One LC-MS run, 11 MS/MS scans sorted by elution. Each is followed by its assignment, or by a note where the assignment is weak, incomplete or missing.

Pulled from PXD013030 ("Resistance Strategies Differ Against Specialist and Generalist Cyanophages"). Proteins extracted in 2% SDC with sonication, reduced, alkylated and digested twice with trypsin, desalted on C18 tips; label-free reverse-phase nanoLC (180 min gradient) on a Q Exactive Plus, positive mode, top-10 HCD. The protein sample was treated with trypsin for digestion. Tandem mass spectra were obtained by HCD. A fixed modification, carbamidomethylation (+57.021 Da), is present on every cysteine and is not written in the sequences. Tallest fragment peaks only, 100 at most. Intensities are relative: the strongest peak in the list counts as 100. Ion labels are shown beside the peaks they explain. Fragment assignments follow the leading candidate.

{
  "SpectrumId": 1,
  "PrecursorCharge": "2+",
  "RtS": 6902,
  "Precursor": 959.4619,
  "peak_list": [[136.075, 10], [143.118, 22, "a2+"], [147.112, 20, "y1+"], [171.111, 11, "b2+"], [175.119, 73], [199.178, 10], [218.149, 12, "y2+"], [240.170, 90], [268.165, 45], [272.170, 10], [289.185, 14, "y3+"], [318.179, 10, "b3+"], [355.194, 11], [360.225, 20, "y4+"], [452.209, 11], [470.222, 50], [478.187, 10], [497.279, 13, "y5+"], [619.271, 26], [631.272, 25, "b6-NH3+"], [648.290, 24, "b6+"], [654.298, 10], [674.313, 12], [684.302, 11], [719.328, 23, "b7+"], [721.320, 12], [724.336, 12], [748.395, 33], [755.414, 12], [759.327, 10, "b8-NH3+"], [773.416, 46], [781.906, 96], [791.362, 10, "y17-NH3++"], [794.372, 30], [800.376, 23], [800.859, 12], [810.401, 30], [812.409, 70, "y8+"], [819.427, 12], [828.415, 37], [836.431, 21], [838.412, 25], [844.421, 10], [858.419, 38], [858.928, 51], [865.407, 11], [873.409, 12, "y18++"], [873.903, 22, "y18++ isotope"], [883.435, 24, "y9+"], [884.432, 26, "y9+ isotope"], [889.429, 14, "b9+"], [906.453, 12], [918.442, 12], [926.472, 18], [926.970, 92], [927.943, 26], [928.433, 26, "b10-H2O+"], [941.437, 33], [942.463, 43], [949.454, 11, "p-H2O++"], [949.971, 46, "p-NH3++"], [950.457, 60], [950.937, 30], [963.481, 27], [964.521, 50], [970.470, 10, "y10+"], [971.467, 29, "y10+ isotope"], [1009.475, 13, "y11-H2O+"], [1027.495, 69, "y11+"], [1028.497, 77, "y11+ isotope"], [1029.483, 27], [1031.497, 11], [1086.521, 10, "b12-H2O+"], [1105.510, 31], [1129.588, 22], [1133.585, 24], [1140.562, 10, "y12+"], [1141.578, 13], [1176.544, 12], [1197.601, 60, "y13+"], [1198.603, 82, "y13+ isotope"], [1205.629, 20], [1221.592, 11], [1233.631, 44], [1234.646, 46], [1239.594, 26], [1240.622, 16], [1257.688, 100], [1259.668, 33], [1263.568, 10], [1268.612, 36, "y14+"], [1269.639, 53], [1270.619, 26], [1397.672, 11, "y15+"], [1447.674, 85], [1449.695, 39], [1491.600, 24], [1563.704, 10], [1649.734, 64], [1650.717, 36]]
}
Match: GIFSNEAGLGSAPM(+15.99)AHAAAK picked at isotope +2 (low, 50%); alternatively GIFSN(+0.98)EAGLGSAPM(+15.99)AHAAAK picked at isotope +1 (very low, 35%)
Deamidation and a 13C precursor both add about 1 Da.

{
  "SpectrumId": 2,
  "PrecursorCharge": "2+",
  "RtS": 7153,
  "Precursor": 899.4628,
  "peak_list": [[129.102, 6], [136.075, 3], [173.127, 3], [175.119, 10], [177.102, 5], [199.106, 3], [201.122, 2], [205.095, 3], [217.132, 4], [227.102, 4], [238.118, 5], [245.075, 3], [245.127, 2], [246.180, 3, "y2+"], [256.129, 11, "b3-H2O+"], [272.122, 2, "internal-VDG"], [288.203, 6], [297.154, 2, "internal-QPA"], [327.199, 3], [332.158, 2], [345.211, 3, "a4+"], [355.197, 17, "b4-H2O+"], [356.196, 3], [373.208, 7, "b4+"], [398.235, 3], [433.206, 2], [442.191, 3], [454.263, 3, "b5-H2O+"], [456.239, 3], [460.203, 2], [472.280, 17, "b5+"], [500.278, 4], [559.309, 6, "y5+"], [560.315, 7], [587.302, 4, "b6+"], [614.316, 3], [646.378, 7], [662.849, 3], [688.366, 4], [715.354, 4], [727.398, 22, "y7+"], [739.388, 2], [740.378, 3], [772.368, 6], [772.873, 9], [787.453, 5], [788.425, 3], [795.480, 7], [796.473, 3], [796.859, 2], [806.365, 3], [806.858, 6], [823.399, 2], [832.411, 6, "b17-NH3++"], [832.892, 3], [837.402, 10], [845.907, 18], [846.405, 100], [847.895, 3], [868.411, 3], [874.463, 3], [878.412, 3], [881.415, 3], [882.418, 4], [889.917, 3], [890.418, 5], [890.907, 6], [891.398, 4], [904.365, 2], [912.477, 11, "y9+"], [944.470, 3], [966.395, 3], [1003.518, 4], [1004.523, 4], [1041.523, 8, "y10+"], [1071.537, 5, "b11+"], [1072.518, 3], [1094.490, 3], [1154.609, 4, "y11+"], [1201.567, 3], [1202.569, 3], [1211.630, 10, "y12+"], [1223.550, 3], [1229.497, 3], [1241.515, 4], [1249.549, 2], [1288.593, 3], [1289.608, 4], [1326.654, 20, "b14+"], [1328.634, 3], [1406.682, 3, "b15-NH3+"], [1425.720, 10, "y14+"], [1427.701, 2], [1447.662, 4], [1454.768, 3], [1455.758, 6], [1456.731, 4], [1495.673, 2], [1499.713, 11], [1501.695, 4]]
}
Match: ATTVVDGLEGQPASPEKV (high, 99%)

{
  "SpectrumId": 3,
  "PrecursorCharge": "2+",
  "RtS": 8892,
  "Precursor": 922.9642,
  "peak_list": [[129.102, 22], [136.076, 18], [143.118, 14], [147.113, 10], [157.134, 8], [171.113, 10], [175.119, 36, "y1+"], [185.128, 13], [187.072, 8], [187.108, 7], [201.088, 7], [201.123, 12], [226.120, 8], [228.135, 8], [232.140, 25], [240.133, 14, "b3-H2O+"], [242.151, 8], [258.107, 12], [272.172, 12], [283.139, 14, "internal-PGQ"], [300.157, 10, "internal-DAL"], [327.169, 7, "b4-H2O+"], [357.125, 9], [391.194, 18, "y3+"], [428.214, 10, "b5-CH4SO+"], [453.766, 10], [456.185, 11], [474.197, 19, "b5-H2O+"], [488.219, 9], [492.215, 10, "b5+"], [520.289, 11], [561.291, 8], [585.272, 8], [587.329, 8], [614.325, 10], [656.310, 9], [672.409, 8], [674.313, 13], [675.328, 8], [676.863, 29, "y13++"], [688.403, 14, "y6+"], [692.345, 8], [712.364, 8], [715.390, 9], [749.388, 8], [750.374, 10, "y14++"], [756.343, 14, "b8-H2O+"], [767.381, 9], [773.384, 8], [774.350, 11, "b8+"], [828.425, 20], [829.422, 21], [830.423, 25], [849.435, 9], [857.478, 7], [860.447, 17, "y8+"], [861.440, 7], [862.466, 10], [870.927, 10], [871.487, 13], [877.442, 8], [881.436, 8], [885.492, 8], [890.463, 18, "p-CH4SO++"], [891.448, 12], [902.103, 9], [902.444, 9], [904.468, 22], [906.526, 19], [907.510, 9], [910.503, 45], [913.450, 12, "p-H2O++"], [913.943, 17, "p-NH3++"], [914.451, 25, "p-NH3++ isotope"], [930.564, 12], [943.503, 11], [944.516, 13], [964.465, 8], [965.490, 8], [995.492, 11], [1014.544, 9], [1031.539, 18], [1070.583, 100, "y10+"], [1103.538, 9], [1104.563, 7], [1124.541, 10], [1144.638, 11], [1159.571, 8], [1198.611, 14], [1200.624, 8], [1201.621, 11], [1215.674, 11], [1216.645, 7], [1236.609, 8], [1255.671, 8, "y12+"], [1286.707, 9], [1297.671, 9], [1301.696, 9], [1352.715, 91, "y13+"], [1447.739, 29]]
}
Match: GTVSM(+15.99)PGQPLGDALLSER picked at isotope +1 (fairly high, 90%)

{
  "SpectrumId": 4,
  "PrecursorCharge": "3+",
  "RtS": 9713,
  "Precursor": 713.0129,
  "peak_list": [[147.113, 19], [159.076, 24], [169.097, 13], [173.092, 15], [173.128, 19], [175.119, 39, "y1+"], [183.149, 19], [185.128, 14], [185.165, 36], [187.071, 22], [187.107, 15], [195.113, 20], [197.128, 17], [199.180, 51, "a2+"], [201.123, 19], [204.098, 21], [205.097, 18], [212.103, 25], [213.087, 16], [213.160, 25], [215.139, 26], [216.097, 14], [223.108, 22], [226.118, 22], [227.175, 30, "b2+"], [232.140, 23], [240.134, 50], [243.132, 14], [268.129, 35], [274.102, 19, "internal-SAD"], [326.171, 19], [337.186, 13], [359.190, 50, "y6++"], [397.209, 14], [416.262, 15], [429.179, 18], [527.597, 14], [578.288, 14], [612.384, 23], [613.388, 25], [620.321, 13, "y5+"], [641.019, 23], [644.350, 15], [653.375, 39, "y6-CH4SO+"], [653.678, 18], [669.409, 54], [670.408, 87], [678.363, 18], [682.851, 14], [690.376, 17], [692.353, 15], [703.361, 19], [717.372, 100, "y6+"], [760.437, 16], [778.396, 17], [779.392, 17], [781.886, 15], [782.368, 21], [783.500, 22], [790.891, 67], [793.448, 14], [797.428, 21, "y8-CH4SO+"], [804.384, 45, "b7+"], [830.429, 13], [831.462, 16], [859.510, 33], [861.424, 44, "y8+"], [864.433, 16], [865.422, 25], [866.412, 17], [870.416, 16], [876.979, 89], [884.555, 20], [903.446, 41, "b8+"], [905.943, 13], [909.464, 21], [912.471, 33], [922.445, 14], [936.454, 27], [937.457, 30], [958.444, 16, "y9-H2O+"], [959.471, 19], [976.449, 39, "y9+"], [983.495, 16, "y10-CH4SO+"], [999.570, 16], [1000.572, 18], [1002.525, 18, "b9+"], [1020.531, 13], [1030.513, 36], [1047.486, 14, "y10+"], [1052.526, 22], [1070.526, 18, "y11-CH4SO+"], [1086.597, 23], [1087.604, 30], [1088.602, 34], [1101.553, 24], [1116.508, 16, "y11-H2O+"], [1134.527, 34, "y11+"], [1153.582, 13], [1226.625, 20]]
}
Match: LLEEGFDVVSADGSPNM(+15.99)LAR picked at isotope +1 (high, 98%)

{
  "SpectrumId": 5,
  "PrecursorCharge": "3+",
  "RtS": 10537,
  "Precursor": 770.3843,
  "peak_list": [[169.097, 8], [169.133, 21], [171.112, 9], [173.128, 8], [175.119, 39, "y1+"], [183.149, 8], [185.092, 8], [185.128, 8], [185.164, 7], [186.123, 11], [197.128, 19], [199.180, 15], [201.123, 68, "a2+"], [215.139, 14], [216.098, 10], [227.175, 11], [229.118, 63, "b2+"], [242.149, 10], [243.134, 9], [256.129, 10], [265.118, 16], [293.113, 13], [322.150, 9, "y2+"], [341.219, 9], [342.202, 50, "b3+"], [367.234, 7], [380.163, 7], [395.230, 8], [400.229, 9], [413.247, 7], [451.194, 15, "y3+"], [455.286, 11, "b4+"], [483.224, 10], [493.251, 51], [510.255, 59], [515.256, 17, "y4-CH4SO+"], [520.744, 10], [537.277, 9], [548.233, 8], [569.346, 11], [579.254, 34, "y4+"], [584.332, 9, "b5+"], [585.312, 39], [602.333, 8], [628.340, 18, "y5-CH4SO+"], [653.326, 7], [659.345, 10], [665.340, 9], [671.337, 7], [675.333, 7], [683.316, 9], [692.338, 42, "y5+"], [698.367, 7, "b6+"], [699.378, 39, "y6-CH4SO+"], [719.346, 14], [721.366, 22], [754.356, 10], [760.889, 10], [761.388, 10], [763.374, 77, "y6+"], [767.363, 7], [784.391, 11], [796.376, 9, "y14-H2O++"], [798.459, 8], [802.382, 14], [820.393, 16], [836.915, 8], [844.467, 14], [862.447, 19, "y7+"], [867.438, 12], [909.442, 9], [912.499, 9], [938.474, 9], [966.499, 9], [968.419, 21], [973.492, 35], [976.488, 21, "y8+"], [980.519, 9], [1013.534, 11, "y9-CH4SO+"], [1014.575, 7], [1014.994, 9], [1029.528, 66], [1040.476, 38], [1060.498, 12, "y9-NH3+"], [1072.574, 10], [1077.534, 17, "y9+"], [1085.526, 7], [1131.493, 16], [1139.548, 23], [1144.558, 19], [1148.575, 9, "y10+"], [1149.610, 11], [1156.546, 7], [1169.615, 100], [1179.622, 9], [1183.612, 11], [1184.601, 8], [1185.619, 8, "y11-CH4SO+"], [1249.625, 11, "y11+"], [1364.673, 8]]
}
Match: DILLENCSLTATNVALQEM(+15.99)R picked at isotope +2 (high, 99%)

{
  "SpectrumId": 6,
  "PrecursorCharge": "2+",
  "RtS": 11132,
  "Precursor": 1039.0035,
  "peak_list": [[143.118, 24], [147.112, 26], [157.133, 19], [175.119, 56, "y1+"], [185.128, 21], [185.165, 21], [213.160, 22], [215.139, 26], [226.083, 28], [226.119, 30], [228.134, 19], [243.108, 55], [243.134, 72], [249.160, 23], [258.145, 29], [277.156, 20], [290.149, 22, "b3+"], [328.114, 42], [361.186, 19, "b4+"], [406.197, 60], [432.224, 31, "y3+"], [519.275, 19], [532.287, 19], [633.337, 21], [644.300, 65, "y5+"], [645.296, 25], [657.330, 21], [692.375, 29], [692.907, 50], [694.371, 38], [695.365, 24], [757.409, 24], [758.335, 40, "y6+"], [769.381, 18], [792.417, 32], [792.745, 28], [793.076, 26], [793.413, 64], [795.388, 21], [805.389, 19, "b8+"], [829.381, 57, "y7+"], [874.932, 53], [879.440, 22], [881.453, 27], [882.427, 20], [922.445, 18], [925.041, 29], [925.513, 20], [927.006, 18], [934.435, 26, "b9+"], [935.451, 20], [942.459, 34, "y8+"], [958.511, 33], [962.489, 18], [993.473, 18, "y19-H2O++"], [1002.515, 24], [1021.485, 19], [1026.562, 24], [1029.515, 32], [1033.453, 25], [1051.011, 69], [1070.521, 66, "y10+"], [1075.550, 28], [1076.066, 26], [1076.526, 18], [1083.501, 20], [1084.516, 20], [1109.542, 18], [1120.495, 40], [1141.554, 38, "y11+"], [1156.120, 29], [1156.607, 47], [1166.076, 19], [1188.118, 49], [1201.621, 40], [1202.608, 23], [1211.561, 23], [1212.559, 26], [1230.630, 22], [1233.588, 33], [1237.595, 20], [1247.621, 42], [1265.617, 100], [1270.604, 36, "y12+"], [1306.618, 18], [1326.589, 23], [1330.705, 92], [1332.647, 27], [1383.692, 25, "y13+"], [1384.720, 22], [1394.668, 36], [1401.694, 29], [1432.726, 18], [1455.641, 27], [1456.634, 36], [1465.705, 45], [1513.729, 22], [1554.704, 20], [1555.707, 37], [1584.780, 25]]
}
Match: AFAAMAELEAGAIANPDEQR picked at isotope +2 (high, 99%)

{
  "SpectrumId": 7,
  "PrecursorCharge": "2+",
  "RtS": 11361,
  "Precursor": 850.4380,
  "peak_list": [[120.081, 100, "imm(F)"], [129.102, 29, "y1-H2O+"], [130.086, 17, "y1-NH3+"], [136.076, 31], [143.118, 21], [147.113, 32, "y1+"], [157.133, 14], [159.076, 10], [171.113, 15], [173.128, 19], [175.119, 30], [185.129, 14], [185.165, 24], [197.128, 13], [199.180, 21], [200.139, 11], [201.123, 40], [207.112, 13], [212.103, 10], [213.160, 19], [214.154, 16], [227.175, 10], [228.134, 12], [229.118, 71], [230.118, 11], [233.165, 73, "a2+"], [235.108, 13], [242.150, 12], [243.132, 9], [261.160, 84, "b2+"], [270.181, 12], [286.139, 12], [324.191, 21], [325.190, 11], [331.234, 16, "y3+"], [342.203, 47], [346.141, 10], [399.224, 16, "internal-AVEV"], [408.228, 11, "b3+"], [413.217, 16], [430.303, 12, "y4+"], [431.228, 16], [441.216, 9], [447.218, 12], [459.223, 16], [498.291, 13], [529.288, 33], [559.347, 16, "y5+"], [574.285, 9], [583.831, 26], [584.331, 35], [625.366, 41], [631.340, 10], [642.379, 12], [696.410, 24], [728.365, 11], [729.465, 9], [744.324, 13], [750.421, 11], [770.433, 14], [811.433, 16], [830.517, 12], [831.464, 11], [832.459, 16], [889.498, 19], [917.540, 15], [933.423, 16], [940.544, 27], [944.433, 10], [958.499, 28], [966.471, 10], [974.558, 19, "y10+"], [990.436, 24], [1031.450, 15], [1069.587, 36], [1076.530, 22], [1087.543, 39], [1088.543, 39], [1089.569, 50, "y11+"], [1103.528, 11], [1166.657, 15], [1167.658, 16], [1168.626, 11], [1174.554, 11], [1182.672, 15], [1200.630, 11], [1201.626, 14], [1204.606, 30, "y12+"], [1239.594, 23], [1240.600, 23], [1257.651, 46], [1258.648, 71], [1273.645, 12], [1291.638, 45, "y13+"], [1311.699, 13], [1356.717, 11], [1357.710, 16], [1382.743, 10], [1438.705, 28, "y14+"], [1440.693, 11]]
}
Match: LFFSDN(+0.98)GSTAVEVALK picked at isotope +1 (fairly high, 90%)

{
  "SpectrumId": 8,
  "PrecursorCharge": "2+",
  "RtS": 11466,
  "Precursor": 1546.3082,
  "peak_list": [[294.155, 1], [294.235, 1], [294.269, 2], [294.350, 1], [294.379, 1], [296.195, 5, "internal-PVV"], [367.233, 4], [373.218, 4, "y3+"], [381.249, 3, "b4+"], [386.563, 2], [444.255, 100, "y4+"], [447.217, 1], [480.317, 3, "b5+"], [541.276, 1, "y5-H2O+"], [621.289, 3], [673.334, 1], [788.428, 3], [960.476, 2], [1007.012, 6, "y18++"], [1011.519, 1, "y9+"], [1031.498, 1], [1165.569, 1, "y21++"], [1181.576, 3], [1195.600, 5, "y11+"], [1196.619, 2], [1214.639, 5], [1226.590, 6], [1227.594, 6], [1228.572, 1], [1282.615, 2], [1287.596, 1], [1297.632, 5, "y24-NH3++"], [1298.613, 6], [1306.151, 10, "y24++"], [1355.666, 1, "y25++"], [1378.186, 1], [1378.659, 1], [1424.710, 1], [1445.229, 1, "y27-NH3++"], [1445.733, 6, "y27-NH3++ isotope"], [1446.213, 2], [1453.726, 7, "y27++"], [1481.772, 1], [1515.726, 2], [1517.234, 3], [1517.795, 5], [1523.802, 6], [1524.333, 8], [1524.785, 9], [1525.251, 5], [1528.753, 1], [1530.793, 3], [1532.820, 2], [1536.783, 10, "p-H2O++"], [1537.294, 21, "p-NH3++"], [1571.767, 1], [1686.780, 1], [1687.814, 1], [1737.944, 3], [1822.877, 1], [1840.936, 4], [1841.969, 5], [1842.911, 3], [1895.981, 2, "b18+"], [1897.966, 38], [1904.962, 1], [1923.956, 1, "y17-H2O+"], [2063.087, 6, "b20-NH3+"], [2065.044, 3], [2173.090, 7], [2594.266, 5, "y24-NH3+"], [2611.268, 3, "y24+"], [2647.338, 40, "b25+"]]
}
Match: AIPVVPPSSTEALGWSFRPSPNLQDAPTR picked at isotope +1 (fairly high, 90%)

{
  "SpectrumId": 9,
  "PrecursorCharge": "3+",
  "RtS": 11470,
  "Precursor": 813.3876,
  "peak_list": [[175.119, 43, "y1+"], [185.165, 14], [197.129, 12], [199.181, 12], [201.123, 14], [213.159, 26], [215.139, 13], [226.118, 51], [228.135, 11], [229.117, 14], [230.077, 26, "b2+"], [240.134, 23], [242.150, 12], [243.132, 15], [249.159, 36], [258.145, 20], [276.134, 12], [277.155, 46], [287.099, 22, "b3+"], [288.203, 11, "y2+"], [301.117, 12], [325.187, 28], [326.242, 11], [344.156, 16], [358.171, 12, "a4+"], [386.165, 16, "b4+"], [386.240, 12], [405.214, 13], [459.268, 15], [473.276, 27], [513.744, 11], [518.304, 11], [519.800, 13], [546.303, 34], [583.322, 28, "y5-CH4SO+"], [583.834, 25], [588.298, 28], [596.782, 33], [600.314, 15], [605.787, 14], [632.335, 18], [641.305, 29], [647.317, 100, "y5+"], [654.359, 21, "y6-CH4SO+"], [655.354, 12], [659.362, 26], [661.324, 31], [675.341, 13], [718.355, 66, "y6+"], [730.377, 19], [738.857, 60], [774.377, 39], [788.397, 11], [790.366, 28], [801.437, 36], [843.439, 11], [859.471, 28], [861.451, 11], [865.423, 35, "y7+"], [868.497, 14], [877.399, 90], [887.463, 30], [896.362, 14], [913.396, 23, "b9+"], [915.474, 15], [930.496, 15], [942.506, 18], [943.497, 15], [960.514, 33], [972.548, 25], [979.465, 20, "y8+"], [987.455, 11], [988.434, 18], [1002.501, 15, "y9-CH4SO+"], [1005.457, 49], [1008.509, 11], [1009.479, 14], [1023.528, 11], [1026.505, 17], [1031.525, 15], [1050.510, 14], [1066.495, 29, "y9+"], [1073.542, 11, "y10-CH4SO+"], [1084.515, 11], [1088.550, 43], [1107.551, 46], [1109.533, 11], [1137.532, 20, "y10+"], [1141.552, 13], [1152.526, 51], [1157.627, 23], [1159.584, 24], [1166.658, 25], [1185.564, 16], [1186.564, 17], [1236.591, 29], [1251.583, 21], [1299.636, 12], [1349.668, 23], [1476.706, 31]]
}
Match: NDGVNNADLITTAASNFAPDM(+15.99)IR picked at isotope +2 (fairly high, 90%); alternatively NDGVNNADLITTAASNFAP(+15.99)DMIR picked at isotope +2 (very low, 5%)
Positional isomers that this scan does not fully resolve.

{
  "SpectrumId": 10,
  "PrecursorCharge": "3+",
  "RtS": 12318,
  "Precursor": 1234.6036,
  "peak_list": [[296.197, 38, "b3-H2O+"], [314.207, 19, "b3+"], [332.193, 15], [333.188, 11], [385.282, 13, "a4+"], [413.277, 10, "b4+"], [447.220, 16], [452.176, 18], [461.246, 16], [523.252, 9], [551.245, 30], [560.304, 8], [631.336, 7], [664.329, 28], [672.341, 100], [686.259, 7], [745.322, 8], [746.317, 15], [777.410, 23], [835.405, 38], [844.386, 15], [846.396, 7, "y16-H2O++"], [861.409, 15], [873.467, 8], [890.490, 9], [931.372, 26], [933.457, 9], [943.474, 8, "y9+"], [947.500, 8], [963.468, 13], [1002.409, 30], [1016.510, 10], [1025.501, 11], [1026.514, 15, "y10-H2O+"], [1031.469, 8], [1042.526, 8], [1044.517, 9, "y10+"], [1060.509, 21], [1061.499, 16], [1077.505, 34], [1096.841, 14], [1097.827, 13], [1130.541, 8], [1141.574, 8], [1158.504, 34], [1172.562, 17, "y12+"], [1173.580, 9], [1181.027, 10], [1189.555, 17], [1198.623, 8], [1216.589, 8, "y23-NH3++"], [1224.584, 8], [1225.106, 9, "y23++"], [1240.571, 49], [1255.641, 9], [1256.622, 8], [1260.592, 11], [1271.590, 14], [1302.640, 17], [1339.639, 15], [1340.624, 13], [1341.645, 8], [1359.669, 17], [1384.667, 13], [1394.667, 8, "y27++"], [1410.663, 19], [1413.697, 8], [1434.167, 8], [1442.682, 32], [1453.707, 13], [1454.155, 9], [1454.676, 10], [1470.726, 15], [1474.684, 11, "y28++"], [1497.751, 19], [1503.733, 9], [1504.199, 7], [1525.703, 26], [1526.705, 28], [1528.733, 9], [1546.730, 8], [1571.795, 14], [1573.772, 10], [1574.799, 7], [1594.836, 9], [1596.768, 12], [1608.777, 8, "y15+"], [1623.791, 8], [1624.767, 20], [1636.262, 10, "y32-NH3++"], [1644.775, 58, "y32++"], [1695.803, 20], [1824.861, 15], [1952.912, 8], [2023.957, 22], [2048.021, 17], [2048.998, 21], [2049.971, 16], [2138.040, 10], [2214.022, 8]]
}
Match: ISLVPADGCANPGDQVILGNTCLYGATGGELFAHGR picked at isotope +1 (fairly high, 90%)

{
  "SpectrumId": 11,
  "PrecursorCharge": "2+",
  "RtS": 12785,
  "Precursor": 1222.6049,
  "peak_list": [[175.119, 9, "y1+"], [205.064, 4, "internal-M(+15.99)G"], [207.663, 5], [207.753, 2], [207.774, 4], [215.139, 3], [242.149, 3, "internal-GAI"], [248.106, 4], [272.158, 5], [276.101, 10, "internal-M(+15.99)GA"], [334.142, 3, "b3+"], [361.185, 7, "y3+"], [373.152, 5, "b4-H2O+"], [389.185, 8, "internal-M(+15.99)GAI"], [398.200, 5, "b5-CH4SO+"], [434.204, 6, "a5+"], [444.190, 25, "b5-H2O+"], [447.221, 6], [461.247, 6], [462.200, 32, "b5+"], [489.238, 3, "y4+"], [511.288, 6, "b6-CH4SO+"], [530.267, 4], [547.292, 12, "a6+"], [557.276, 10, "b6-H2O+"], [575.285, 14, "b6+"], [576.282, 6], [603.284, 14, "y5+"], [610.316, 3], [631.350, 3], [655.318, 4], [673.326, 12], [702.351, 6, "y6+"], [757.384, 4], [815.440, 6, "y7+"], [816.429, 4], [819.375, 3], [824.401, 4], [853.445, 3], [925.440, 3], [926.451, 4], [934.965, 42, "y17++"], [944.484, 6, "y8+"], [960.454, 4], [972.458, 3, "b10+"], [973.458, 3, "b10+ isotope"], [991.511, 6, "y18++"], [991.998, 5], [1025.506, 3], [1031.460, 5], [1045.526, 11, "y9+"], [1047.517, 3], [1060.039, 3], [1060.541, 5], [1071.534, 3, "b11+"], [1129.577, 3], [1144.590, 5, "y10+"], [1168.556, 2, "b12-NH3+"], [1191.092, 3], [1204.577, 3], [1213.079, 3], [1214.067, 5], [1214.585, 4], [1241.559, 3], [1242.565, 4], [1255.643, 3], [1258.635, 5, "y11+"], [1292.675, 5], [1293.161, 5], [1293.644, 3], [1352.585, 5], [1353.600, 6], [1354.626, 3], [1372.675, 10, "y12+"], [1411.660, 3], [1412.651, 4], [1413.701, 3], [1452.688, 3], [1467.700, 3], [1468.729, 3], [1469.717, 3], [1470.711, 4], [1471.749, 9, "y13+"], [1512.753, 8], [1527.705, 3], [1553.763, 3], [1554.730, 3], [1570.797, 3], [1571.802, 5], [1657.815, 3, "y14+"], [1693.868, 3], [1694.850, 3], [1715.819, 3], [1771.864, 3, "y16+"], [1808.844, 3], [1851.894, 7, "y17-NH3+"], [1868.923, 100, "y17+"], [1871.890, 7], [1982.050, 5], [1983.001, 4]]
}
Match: SVM(+15.99)GAIPGGWVNNVTELVNQGER picked at isotope +1 (high, 99%)